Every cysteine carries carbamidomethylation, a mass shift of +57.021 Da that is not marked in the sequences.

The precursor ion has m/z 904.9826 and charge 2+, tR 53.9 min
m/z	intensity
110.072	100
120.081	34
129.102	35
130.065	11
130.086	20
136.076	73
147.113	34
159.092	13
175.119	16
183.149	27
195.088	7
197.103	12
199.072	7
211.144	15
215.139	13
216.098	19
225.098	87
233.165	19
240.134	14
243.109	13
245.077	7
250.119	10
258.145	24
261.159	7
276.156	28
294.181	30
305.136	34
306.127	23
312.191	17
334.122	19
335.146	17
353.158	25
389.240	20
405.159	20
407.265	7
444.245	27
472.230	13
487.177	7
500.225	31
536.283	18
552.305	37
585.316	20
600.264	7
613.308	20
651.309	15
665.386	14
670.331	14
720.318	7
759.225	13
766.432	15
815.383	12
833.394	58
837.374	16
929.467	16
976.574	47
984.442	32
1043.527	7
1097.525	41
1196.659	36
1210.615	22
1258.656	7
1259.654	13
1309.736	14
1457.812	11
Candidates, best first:
- HSQFIGYPITLYIEK (prob. 35%)
- HSQFIGYPITLYLEK (prob. 30%)
- HSQFLGYPITLYLEK (prob. 30%)
These differ only by I and L, which have the same mass.
Peak identities, taking the likeliest candidate:
imm. H: 110.072
b2: 225.098
imm. Y: 136.076
b7: 833.394
y8: 976.574
y4: 552.305
y10: 1196.659
y1-H2O: 129.102
y1: 147.113
imm. F: 120.081
b4: 500.225
internal PIT-H2O: 294.181
y2: 276.156
internal PI-CO: 183.149
b3: 353.158
y2-H2O: 258.145
a5: 585.316
y3: 389.240
y1-NH3: 130.086
b5: 613.308
internal SQ: 216.098
internal FI-CO: 233.165
internal PIT: 312.191
b3-H2O: 335.146
internal PI: 211.144
y6: 766.432
b6: 670.331
y11: 1309.736
y5: 665.386
a4: 472.230
internal IT: 215.139
b7-H2O: 815.383
a2: 197.103
internal FI: 261.159
b9: 1043.527

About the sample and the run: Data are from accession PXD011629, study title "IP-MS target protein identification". Sample conditions: material: SDS-PAGE gel band of immunoprecipitate; treatment: immunoprecipitation with monoclonal antibody; extract: antibody pull-down, in-gel digest. Proteolysis was carried out with trypsin. The fragmentation method was HCD.